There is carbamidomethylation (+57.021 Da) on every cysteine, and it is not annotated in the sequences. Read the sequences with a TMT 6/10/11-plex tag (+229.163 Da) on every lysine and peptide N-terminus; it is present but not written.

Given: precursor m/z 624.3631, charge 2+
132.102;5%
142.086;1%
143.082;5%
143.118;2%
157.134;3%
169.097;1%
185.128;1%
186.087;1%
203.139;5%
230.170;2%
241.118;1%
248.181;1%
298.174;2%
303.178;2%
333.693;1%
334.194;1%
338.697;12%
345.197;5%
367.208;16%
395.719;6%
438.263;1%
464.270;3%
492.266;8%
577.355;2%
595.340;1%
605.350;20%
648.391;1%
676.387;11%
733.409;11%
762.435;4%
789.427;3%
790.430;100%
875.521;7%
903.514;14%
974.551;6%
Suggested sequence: DFLAGGIAAAI
Est. probability: 0.99
Alternative assignments: none close
Modified residues: only the fixed ones
Calculated mass: 1246.7124 Da
Observed mass: 1246.712 Da
Order taken from the database: none
What each peak is:
mz,ion
132.102,y1
143.082,AA internal
185.128,y2-H2O
186.087,AGG internal
203.139,y2
230.170,cleaved tag
345.197,b1
464.270,a2
492.266,b2
577.355,a3
605.350,b3
648.391,a4
676.387,b4
733.409,b5
762.435,a6
790.430,b6
875.521,a7
903.514,b7
974.551,b8

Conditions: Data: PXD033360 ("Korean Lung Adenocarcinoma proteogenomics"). The sample was prepared from Homo sapiens. Recorded for this sample: material: lung tissue; clinical group: never-smoker lung adenocarcinoma without EGFR or ALK alteration; extract: tryptic peptides, high-pH reversed-phase fraction, global proteome; fraction: 7. Digest: trypsin. The instrument was Q Exactive, and the fragmentation method was HCD.